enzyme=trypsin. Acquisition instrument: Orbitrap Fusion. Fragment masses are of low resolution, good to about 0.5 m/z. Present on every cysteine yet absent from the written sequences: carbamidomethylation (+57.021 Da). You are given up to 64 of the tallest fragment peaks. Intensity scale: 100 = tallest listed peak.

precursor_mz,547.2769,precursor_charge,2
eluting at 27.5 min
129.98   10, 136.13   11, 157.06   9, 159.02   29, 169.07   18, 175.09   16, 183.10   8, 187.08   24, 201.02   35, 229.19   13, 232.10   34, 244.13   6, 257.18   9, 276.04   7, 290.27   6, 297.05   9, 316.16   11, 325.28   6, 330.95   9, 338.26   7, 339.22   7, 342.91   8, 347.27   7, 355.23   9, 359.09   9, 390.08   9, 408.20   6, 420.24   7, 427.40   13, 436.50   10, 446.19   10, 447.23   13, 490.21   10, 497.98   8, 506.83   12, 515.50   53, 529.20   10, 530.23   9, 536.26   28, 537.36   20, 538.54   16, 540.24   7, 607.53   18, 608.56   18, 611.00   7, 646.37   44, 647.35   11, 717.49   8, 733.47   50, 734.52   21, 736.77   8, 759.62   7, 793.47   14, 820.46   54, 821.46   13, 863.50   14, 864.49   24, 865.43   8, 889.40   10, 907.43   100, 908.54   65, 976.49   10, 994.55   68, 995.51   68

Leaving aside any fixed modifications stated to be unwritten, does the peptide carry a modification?
None.

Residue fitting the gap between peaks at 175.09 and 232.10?
Between the peaks lies a gap of 57.01, matching glycine (G), for which the residue mass is 57.02.

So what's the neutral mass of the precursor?
M = (m/z − 1.00728) × 2 = 1092.539 Da.

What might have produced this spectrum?
VSSSSVTVDGR
P(correct): 99%
Also possible: none

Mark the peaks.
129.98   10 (?), 136.13   11 (?), 157.06   9 (y1-H2O), 159.02   29 (a2), 169.07   18 (b2-H2O), 175.09   16 (y1), 183.10   8 (?), 187.08   24 (b2), 201.02   35 (?), 229.19   13 (?), 232.10   34 (y2), 244.13   6 (?), 257.18   9 (?), 276.04   7 (?), 290.27   6 (?), 297.05   9 (?), 316.16   11 (?), 325.28   6 (?), 330.95   9 (?), 338.26   7 (?), 339.22   7 (?), 342.91   8 (?), 347.27   7 (y3), 355.23   9 (?), 359.09   9 (?), 390.08   9 (?), 408.20   6 (?), 420.24   7 (a5), 427.40   13 (?), 436.50   10 (?), 446.19   10 (y4), 447.23   13 (?), 490.21   10 (?), 497.98   8 (y10++), 506.83   12 (?), 515.50   53 (?), 529.20   10 (b6-H2O or y5-H2O), 530.23   9 (?), 536.26   28 (?), 537.36   20 (?), 538.54   16 (?), 540.24   7 (?), 607.53   18 (?), 608.56   18 (?), 611.00   7 (?), 646.37   44 (y6), 647.35   11 (y6 iso1), 717.49   8 (?), 733.47   50 (y7), 734.52   21 (y7 iso1), 736.77   8 (?), 759.62   7 (?), 793.47   14 (?), 820.46   54 (y8), 821.46   13 (y8 iso1), 863.50   14 (?), 864.49   24 (?), 865.43   8 (?), 889.40   10 (y9-H2O), 907.43   100 (y9), 908.54   65 (y9 iso1), 976.49   10 (y10-H2O), 994.55   68 (y10), 995.51   68 (?)

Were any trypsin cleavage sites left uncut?
Count: 0.

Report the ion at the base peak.
You are looking at y9 at m/z 907.43, which corresponds to the last 9 residues (SSSVTVDGR), charge 1+.

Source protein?
D-aminoacyl-tRNA deacylase (AXX17_At4g21710, A0A178V4T8), residues 51 to 61 (other genes whose proteins hold it: 2).

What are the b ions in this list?
b2.